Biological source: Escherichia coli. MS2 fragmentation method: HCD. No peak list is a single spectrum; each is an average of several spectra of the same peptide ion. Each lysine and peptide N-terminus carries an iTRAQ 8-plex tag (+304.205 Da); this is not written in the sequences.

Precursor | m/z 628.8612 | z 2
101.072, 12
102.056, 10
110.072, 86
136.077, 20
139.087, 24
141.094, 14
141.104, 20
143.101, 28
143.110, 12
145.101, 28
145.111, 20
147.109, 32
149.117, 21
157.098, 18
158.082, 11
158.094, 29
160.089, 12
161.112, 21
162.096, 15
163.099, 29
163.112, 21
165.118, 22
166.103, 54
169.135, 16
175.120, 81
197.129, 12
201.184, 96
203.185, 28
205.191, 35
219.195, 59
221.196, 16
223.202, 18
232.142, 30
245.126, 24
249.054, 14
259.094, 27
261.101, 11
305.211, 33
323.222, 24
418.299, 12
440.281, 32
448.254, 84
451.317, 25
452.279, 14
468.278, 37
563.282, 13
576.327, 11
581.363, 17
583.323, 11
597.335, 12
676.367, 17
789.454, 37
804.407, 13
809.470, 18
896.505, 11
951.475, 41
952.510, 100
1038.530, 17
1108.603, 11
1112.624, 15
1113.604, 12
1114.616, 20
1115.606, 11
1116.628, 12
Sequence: YLLDSVSR
Estimated confidence: very strong
PTMs: only the fixed ones; Explained intensity: 27%; Protein: 1-deoxy-D-xylulose-5-phosphate synthase (dxs, P77488); Location: 38-45
Matched peaks: 175.120 y1 | 448.254 y4 | 563.282 y5 | 676.367 y6 | 789.454 y7 | 468.278 b1 | 581.363 b2 | 809.470 b4 | 896.505 b5 | 158.094 y1-NH3 | 245.126 y2-NH3 | 440.281 a1 | 136.077 imm. Y | 305.211 cleaved tag